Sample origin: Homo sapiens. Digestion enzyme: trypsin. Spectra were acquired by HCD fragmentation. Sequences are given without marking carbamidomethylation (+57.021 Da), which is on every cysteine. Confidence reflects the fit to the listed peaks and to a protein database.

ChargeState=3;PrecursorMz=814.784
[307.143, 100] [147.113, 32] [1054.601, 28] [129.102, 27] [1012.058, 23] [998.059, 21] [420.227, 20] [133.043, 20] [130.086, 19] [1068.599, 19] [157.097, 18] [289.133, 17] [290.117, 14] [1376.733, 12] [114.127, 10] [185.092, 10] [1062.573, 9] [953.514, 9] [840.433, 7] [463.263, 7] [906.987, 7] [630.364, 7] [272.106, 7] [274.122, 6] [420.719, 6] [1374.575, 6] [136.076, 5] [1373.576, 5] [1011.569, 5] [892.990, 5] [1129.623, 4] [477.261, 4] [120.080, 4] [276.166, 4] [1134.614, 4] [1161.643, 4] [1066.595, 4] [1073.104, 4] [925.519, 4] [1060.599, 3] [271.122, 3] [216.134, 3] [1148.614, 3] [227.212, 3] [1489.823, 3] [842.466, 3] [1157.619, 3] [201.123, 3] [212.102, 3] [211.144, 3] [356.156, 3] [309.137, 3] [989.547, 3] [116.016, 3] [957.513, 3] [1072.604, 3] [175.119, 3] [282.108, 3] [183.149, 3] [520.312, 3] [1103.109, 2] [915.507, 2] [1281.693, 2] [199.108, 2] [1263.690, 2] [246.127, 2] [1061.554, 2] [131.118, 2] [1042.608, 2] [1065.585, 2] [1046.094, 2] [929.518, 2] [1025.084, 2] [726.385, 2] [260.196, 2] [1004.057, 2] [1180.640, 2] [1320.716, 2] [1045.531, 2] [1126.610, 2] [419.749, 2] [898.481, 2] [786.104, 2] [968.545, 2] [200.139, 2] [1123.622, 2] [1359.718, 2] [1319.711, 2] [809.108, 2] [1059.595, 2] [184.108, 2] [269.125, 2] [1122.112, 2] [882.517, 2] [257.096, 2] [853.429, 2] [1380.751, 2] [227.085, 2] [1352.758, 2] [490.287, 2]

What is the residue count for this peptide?
Number of residues: 22.

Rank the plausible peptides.
1. SPNGTIRNILGGTVFREPIICK (0.99)

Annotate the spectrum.
120.080 F immonium
129.102 y1-H2O
130.086 y1-NH3
133.043 C(cam) immonium
147.113 y1
157.097 a2
183.149 internal-PI-CO
184.108 internal-PN-CO
185.092 b2
201.123 internal-TV
211.144 internal-PI
212.102 internal-PN
246.127 internal-IC-CO
269.125 internal-PNG
274.122 internal-IC
282.108 b3-NH3
289.133 y2-H2O
290.117 y2-NH3
307.143 y2
356.156 b4
420.227 y3
420.719 b8++
477.261 b9++
630.364 y5
726.385 b7
809.108 precursor-NH3+++
840.433 b8
842.466 b16++
898.481 y7-NH3
906.987 b17++
915.507 y7
925.519 a9
953.514 b9
1012.058 b19++
1059.595 b20-H2O++
1062.573 y8
1066.595 b10
1068.599 b20++
1072.604 y19++
1073.104 y19++ M+1
1123.622 b11
1129.623 y20++
1148.614 b21++
1161.643 y9
1180.640 b12
1281.693 b13
1319.711 y11
1320.716 y11 M+1
1352.758 a14
1359.718 y12-NH3
1376.733 y12
1380.751 b14
1489.823 y13

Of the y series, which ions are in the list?
y1, y2, y3, y5, y7, y8, y9, y11, y12, y13, y19 and y20.

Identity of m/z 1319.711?
The ion observed at m/z 1319.711 is y11. It represents the last 11 residues (GTVFREPIICK), charge 1+.

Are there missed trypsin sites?
2 left uncut: after R7 and R16.

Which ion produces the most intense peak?
m/z 307.143 is y2: the last 2 residues (CK), charge 1+.